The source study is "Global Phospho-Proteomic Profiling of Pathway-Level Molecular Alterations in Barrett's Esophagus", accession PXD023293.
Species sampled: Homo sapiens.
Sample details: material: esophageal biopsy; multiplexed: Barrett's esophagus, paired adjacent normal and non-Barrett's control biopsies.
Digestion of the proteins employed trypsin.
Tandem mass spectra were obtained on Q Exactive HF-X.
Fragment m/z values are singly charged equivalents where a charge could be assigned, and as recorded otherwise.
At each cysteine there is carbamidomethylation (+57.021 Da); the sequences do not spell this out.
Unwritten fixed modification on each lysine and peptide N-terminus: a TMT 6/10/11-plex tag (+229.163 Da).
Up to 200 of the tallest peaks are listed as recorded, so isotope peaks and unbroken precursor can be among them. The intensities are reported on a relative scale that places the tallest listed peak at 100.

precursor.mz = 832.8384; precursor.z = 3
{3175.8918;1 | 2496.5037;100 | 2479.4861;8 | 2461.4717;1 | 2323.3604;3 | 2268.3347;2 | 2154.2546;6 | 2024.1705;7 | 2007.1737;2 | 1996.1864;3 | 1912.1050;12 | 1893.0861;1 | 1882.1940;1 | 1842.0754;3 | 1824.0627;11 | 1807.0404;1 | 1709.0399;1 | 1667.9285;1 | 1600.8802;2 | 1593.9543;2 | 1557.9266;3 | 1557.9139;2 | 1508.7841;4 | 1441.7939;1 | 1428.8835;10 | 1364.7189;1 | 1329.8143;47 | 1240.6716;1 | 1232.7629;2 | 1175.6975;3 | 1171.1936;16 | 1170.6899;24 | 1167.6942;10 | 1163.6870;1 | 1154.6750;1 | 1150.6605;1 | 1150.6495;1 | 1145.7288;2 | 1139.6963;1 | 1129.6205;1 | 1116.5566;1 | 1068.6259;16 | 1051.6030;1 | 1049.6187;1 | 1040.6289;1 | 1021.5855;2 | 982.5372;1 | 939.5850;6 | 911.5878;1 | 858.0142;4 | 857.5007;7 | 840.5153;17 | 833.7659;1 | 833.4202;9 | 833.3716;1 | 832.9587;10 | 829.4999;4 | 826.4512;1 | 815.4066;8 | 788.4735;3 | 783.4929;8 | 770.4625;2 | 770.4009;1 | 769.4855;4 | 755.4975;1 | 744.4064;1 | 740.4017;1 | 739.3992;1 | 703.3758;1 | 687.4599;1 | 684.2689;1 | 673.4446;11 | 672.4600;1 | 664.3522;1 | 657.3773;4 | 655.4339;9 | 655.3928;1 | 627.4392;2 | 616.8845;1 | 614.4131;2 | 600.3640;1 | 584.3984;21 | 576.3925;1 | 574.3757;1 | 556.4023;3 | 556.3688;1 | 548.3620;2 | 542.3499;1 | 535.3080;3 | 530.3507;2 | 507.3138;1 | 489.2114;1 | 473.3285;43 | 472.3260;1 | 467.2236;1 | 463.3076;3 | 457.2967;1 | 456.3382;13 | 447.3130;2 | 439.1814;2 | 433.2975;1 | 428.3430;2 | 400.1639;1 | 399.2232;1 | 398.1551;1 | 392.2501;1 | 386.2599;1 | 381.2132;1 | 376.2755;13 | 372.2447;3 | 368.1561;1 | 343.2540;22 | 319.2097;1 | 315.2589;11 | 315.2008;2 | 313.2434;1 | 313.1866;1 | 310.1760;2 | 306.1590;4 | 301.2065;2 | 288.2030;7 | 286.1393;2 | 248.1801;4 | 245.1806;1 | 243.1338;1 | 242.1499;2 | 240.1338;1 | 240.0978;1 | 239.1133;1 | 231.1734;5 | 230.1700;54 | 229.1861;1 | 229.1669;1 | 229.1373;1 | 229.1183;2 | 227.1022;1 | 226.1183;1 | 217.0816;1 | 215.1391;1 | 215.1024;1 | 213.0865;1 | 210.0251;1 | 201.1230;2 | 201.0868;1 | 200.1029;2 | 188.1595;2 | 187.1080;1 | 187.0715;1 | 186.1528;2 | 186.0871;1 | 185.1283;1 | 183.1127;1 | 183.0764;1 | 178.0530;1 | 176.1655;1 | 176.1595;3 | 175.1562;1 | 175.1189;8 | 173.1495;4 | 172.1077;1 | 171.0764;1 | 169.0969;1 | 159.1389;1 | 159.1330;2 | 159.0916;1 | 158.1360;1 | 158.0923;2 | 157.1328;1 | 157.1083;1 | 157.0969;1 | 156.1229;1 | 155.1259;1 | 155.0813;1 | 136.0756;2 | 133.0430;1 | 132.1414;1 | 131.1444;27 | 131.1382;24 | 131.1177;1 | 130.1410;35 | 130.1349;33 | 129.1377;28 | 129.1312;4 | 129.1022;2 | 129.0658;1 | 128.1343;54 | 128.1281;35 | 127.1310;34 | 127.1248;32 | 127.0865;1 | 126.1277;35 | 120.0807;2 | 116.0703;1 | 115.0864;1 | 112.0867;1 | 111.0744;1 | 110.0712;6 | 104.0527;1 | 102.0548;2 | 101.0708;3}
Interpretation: LLQAQGVEVPSKDSLPK (high)
PTMs: only the fixed ones
Molecular formula: C104[13C]12H197N24[15N]3O32
Calculated monoisotopic mass: 2495.4932 Da
Precursor error: +0.1 ppm
Intensity explained: 76%
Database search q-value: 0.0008
Protein: Eukaryotic translation initiation factor 5B (EIF5B, O60841)
Residues whose order the peaks leave open: S14-L15
Peak annotations: {"101.0708": "imm(Q)", "102.0548": "imm(E)", "126.1277": "reporter ion", "127.1248": "reporter ion", "127.1310": "reporter ion", "128.1281": "reporter ion", "128.1343": "reporter ion", "129.1022": "internal-GV-CO", "129.1312": "reporter ion", "129.1377": "reporter ion", "130.1349": "reporter ion", "130.1410": "reporter ion", "131.1382": "reporter ion", "131.1444": "reporter ion", "132.1414": "reporter ion M+1", "157.0969": "internal-GV", "158.0923": "internal-QG-CO", "172.1077": "internal-QA-CO", "183.1127": "internal-SL-H2O", "186.0871": "internal-QG", "200.1029": "internal-QA", "201.1230": "internal-SL", "229.1183": "internal-VE", "230.1700": "intact tag", "231.1734": "intact tag M+1", "242.1499": "internal-LQ", "286.1393": "internal-GVE", "313.1866": "internal-LQA", "315.2589": "a1", "343.2540": "b1", "376.2755": "y1", "428.3430": "a2", "456.3382": "b2", "473.3285": "y2", "542.3499": "internal-PSK", "556.4023": "a3", "584.3984": "b3", "616.8845": "y7++", "627.4392": "a4", "655.4339": "b4", "657.3773": "internal-PSKD", "673.4446": "y4", "744.4064": "internal-PSKDS", "755.4975": "a5", "770.4625": "y5-H2O", "783.4929": "b5", "788.4735": "y5", "840.5153": "b6", "911.5878": "a7", "939.5850": "b7", "1040.6289": "a8", "1051.6030": "b8-NH3", "1068.6259": "b8", "1139.6963": "a9", "1145.7288": "y6", "1150.6605": "b9-NH3", "1167.6942": "b9", "1232.7629": "y7", "1329.8143": "y8", "1428.8835": "y9", "1557.9266": "y10", "1709.0399": "b12", "1807.0404": "b13-NH3", "1824.0627": "b13", "1842.0754": "y13", "1893.0861": "b14-H2O", "1996.1864": "a15", "2024.1705": "b15", "2154.2546": "y16", "2496.5037": "p"}